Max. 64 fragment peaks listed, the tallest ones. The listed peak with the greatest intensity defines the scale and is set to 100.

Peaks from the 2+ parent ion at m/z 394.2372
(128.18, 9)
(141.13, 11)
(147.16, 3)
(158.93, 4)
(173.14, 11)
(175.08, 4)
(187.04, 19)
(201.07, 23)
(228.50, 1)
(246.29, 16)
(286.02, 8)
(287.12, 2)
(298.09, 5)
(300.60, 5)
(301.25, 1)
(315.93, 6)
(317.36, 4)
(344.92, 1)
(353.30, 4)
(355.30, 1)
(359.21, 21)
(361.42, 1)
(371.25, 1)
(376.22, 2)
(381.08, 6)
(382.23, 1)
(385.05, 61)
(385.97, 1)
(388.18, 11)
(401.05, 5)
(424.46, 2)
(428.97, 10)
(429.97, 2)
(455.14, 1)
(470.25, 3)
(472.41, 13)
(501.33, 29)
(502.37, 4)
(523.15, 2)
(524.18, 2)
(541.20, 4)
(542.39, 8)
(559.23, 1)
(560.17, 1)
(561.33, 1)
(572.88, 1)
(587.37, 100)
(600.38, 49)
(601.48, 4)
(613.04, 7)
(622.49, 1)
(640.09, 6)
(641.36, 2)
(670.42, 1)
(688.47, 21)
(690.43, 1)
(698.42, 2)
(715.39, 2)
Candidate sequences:
- VTDLLAR 0.50
- VTDILAR 0.50
The I/L forms fit the peaks equally well.
Fragment assignments under the best match:
a2	173.14
y1	175.08
b2	201.07
y2	246.29
b3-H2O	298.09
y3	359.21
precursor-H2O(2+)	385.05
y4	472.41
b5	542.39
y5	587.37
y6	688.47

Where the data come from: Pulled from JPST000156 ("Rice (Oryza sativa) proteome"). Derived from Oryza sativa. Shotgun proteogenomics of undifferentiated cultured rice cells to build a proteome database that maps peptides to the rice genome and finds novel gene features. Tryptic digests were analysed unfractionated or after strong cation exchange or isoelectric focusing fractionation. Recorded for this sample: material: undifferentiated cultured cells; extract: tryptic digest; fraction: SCX fraction 2. Digestion enzyme: trypsin. Measurements were performed with LTQ Orbitrap as the instrument. Fragments were measured at unit resolution, so match them within 0.5 m/z.